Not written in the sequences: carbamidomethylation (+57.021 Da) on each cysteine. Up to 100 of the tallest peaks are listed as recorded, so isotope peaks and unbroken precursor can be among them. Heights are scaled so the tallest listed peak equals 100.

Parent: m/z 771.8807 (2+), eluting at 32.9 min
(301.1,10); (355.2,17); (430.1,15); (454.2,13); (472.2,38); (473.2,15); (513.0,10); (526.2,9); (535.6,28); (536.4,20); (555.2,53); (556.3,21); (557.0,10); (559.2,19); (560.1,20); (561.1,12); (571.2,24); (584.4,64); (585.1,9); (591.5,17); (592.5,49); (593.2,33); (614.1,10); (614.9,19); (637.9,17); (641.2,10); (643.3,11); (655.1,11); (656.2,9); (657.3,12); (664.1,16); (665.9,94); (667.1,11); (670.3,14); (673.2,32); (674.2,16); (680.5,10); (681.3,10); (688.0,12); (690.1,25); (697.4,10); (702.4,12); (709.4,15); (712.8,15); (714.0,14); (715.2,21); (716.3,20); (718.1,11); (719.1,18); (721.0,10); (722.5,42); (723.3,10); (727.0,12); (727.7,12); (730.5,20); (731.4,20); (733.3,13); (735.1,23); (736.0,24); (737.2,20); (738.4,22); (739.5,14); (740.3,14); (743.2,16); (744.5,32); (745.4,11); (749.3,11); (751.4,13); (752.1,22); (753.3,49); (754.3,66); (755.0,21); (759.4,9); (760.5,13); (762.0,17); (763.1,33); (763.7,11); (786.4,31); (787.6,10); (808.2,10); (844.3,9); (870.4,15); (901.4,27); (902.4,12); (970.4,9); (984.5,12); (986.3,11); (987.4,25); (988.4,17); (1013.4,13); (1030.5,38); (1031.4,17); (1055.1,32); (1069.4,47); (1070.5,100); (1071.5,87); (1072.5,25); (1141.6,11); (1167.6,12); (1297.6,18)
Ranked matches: {"VLYHEDLNSPEAR": "99%"}
PTMs: none
Formula: C67H103N19O23
Precursor mass error: -0.4 ppm
Order taken from the database: P10-E11, A12-R13
Peak assignments: 472.2 y4+; 559.2 y5+; 673.2 y6+; 786.4 y7+; 901.4 y8+; 1030.5 y9+; 1167.6 y10+; 584.4 y10++; 665.9 y11++; 722.5 y12++; 870.4 b7+; 984.5 b8+; 1297.6 b11+; 454.2 y4-H2O+; 1013.4 y9-NH3+; 763.1 prec-H2O++; 473.2 y4+ 13C; 674.2 y6+ 13C; 787.6 y7+ 13C; 902.4 y8+ 13C; 1031.4 y9+ 13C

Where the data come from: Digestion enzyme: trypsin. Dissociation method: CID. Fragment tolerance: 0.5 m/z.